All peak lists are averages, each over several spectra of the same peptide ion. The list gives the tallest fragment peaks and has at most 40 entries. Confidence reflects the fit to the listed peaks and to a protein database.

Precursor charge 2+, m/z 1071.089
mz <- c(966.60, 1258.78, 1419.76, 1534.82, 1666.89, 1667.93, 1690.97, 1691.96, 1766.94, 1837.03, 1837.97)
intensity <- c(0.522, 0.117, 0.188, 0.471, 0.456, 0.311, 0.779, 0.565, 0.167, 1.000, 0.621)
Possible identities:
  [+304.2054]-AVTFSDLHTEEGVK[+304.2054], 90%
Modified residues: an iTRAQ 8-plex tag on the N-terminus and an iTRAQ 8-plex tag on K14
Molecular formula: C81[13C]14H153N23[15N]2O30
Calculated monoisotopic mass: 2140.1626 Da
Bond coverage: 4 of 13
Protein: Elongation factor 1-beta 2 (At5g19510, Q9SCX3)
Species: Arabidopsis thaliana
Peaks accounted for: b13 at 1690.97; b13 iso1 at 1691.96; y6 at 966.60; b11 at 1534.82; y12 at 1666.89; y12 iso1 at 1667.93; b9-H2O at 1258.78

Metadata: Source species: Arabidopsis thaliana. Ions fragmented via CID. Expect fragment mass errors of up to 0.5 m/z.